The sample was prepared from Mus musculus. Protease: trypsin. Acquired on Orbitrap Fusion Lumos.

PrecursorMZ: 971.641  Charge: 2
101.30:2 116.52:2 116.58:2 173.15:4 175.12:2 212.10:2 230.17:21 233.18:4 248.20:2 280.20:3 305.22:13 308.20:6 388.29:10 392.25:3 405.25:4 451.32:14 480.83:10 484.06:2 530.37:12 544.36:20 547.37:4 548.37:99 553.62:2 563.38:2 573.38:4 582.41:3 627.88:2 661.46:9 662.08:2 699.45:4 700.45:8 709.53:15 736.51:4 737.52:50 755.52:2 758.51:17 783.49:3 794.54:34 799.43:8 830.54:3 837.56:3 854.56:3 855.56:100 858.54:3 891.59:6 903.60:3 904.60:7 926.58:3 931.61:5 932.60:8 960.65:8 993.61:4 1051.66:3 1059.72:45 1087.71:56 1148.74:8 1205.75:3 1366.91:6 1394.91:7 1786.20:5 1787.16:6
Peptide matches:
- [TMTpro]-K[TMTpro]GPPVPPLPK[TMTpro], 99%
Mods: a TMTpro tag on the N-terminus, a TMTpro tag on K1 and a TMTpro tag on K10 | Molecular formula: C74[13C]21H159N15[15N]6O20 | Share of listed intensity explained: 74% | Cleavages seen: 8 of 9 | Measured neutral mass: 1941.267 Da
Peak labels:
305.22,tag ion
308.20,internal PPL
405.25,internal PPLP
451.32,y1+
530.37,y2-H2O+
544.36,b5++
548.37,y2+
661.46,y3+
709.53,a1+
737.52,b1+
758.51,y4+
794.54,b2+
855.56,y5+
891.59,b3+
1059.72,a5+
1087.71,b5+
1148.74,y8+
1205.75,y9+
1366.91,a8+
1394.91,b8+